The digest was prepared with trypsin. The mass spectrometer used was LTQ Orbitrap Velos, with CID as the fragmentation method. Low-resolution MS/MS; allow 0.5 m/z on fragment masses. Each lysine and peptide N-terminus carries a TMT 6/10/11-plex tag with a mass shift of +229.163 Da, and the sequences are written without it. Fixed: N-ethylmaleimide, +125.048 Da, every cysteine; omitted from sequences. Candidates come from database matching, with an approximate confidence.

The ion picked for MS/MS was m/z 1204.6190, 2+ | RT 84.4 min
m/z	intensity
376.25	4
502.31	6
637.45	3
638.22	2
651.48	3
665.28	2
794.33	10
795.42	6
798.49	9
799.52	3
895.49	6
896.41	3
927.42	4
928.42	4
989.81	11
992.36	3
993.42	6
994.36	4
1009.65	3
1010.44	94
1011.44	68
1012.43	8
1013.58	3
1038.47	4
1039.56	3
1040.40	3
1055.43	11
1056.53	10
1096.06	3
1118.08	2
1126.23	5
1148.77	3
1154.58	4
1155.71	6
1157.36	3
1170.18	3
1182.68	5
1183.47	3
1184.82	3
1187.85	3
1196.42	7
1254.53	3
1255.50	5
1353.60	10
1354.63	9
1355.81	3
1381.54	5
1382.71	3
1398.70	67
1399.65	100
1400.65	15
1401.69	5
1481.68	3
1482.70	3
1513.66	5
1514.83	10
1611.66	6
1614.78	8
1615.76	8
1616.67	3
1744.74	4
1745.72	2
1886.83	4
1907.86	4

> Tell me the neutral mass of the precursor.
2407.223 Da; that is (m/z − 1.00728) times 2.

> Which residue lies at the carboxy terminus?
It is lysine (K).

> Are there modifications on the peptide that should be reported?
No, none to report.

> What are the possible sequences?
SANYETDPFVQEFQFK
Match confidence: secure, 99%

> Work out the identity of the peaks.
- 376.25: y1
- 502.31: b3
- 637.45: a4
- 665.28: b4
- 794.33: b5
- 795.42: b5 isotope
- 798.49: y4
- 799.52: y4 isotope
- 895.49: b6
- 896.41: b6 isotope
- 927.42: y5
- 992.36: b7-H2O
- 993.42: b7-NH3
- 994.36: b7-NH3 isotope
- 1010.44: b7
- 1011.44: b7 isotope
- 1038.47: y6-NH3
- 1039.56: y6-NH3 isotope
- 1055.43: y6
- 1154.58: y7
- 1254.53: b9
- 1353.60: b10
- 1354.63: b10 isotope
- 1398.70: y9
- 1481.68: b11
- 1482.70: b11 isotope
- 1513.66: y10
- 1614.78: y11
- 1615.76: y11 isotope

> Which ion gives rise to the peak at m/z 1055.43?
The ion observed at m/z 1055.43 is y6. It represents the last 6 residues (QEFQFK), charge 1+.

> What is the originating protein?
Protein argonaute-3 (Ago3, Q8CJF9), residues 386 to 401.